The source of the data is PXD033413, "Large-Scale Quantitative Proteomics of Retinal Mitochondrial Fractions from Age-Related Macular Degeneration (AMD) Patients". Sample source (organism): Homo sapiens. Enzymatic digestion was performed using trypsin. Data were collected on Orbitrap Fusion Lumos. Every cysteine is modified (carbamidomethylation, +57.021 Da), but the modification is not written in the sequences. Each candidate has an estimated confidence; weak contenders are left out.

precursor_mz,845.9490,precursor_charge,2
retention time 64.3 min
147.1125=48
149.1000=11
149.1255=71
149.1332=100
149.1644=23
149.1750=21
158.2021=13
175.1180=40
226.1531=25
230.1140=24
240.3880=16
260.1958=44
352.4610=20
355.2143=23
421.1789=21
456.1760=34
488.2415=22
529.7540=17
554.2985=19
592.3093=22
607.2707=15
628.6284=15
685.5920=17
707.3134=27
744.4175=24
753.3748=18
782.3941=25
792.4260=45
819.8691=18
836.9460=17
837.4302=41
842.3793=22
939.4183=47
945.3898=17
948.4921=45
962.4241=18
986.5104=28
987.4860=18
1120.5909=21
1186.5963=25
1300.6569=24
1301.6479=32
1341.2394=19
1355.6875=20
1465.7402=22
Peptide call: KPFQANNVSLSNMIK (0.99)
Modifications: none
Chemical formula: C74H123N21O22S
Error: -2.2 ppm
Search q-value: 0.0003
From protein: Non-lysosomal glucosylceramidase (GBA2, Q9HCG7)
Protein positions: 99-113
Residues whose order the peaks leave open: K1-P2, F3-V8, S11-N12
Fragment ions: 147.1125 y1 | 226.1531 b2 | 260.1958 y2 | 355.2143 b3-18 | 592.3093 y5 | 782.3941 b7-18 | 792.4260 y7 | 836.9460 parent-18^2 | 837.4302 parent-17^2 | 986.5104 b9 | 1300.6569 b12 | 1301.6479 y12-17 | 1465.7402 y13